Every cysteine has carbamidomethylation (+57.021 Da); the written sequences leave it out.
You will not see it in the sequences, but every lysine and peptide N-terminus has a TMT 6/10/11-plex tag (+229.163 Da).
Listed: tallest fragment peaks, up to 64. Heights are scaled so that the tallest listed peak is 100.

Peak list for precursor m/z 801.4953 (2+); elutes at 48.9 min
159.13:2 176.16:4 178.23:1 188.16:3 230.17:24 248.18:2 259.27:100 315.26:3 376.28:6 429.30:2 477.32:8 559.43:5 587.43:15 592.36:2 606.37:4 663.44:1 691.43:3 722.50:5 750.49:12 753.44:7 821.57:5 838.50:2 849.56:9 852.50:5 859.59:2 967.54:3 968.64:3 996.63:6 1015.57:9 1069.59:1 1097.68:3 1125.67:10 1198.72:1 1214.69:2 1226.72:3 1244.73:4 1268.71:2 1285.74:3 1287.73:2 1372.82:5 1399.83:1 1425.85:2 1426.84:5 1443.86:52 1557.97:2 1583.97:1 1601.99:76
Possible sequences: {"KYVFETK": "near certain, 99%"}
Elemental formula: C68[13C]12H127N12[15N]3O18; Theoretical neutral mass: 1600.9797 Da; Matched intensity: 51%; Backbone bonds with an ion: 6 of 6; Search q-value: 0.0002; Order taken from the database: none
Fragment annotation: 230.17 [intact tag], 376.28 [y1], 477.32 [y2], 559.43 [a1], 587.43 [b1], 606.37 [y3], 722.50 [a2], 750.49 [b2], 753.44 [y4], 821.57 [a3], 849.56 [b3], 852.50 [y5], 968.64 [a4], 996.63 [b4], 1015.57 [y6], 1097.68 [a5], 1125.67 [b5], 1198.72 [a6], 1226.72 [b6], 1601.99 [parent]

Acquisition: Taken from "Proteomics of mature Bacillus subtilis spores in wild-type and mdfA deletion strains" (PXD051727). The sample was taken from Bacillus subtilis PY79. Recorded for this sample: strain: PY79; material: mature spores; extract: high pH reversed-phase peptide fraction; fraction: 7. Enzymatic digestion was performed using trypsin. Acquired on Orbitrap Fusion.